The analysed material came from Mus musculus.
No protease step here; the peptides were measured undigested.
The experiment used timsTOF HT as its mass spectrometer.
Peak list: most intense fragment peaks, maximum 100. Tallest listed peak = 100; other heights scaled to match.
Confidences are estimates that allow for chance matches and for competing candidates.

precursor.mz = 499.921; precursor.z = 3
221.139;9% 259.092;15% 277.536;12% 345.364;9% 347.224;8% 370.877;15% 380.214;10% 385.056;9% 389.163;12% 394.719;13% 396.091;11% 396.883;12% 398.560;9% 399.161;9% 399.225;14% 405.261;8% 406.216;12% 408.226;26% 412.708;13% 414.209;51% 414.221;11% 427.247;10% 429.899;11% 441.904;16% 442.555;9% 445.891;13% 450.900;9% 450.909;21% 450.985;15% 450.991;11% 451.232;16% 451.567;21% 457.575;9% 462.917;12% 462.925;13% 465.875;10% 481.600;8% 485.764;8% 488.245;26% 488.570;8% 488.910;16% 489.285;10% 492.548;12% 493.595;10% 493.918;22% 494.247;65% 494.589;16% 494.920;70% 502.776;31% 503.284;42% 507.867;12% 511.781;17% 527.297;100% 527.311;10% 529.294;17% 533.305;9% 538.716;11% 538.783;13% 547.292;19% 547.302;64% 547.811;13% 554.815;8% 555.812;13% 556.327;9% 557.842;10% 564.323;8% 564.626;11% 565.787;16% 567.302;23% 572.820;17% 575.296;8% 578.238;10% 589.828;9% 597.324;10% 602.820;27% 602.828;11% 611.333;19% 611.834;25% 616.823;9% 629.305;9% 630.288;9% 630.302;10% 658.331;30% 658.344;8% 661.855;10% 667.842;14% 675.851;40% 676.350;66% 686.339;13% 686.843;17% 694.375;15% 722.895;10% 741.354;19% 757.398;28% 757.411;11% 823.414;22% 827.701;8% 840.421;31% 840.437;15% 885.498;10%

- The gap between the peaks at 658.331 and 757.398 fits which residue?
  The two peaks differ by 99.067; this matches valine (V), residue mass 99.068.

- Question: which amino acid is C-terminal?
  Glutamate, E.

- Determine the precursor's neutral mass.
  From (m/z − 1.00728) × 3 we get 1496.741 Da.

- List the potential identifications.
  - REQIMVKHAQEE (99%)

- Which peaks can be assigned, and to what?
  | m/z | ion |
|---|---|
| 259.092 | y2-H2O |
| 414.209 | b3 |
| 493.918 | precursor-H2O+++ |
| 494.247 | precursor-NH3+++ |
| 502.776 | b8-H2O++ |
| 511.781 | b8++ |
| 527.297 | b4 |
| 538.783 | b9-NH3++ |
| 547.302 | b9++ |
| 602.820 | b10-NH3++ |
| 611.333 | b10++ |
| 611.834 | b10++ isotope |
| 658.331 | b5 |
| 675.851 | b11++ |
| 676.350 | b11++ isotope |
| 741.354 | y6 |
| 757.398 | b6 |
| 840.421 | y7 |
| 885.498 | b7 |